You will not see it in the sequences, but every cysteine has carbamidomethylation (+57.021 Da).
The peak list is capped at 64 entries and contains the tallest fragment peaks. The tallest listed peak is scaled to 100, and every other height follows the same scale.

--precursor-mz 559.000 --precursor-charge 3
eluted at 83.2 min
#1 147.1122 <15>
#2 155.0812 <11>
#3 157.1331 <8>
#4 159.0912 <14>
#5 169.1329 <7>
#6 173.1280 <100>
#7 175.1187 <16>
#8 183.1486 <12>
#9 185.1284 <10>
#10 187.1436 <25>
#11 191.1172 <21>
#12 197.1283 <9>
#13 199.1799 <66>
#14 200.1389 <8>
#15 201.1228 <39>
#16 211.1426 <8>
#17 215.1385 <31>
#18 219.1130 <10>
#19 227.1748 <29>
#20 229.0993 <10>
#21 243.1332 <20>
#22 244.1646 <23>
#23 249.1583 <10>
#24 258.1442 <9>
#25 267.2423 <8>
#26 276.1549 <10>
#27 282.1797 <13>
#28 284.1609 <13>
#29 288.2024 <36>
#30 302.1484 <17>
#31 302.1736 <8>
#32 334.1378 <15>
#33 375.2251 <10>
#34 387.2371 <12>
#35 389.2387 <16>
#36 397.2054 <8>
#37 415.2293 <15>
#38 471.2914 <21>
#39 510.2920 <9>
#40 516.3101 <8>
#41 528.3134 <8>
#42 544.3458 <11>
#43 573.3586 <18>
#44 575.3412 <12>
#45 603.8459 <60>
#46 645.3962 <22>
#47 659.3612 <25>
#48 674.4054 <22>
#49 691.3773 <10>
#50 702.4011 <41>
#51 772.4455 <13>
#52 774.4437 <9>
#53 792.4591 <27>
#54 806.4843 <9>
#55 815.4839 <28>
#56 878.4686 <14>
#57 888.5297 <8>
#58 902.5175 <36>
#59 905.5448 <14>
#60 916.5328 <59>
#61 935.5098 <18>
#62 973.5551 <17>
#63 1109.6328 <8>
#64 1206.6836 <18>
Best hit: IIIEPGFLFTTAKPK, probability 0.99
PTMs: none; Formula: C82H131N17O20; Calculated monoisotopic mass: 1673.9756 Da; Bonds covered: 9 of 14; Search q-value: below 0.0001; From protein: Microtubule cross-linking factor 2 (MTCL2, O94964); Protein's organism: Homo sapiens; Order not shown by the fragments: I3-E4, G6-F7, T11-K13
What each peak is:
#1 147.1122 <15> y1
#2 155.0812 <11> none
#3 157.1331 <8> none
#4 159.0912 <14> none
#5 169.1329 <7> none
#6 173.1280 <100> none
#7 175.1187 <16> none
#8 183.1486 <12> none
#9 185.1284 <10> none
#10 187.1436 <25> none
#11 191.1172 <21> none
#12 197.1283 <9> none
#13 199.1799 <66> a2
#14 200.1389 <8> none
#15 201.1228 <39> none
#16 211.1426 <8> none
#17 215.1385 <31> none
#18 219.1130 <10> none
#19 227.1748 <29> b2
#20 229.0993 <10> none
#21 243.1332 <20> none
#22 244.1646 <23> y2
#23 249.1583 <10> none
#24 258.1442 <9> none
#25 267.2423 <8> none
#26 276.1549 <10> none
#27 282.1797 <13> none
#28 284.1609 <13> none
#29 288.2024 <36> none
#30 302.1484 <17> int PGF
#31 302.1736 <8> none
#32 334.1378 <15> none
#33 375.2251 <10> none
#34 387.2371 <12> none
#35 389.2387 <16> none
#36 397.2054 <8> int IEPG
#37 415.2293 <15> none
#38 471.2914 <21> none
#39 510.2920 <9> none
#40 516.3101 <8> none
#41 528.3134 <8> none
#42 544.3458 <11> y5
#43 573.3586 <18> none
#44 575.3412 <12> none
#45 603.8459 <60> y11++
#46 645.3962 <22> y6
#47 659.3612 <25> y12-H2O++
#48 674.4054 <22> none
#49 691.3773 <10> none
#50 702.4011 <41> none
#51 772.4455 <13> y14-H2O++
#52 774.4437 <9> y7-H2O
#53 792.4591 <27> y7
#54 806.4843 <9> none
#55 815.4839 <28> none
#56 878.4686 <14> none
#57 888.5297 <8> none
#58 902.5175 <36> none
#59 905.5448 <14> y8
#60 916.5328 <59> none
#61 935.5098 <18> none
#62 973.5551 <17> none
#63 1109.6328 <8> y10
#64 1206.6836 <18> y11

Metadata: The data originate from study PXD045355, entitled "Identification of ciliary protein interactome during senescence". The biological source of the sample is Homo sapiens. Conditions of this sample: strain: RPTEC/TERT1; material: renal proximal tubular epithelial cells; genotype: APEX2 only; extract: streptavidin enrichment of biotinylated proteins. Proteins were digested with trypsin. Which instrument? Q Exactive.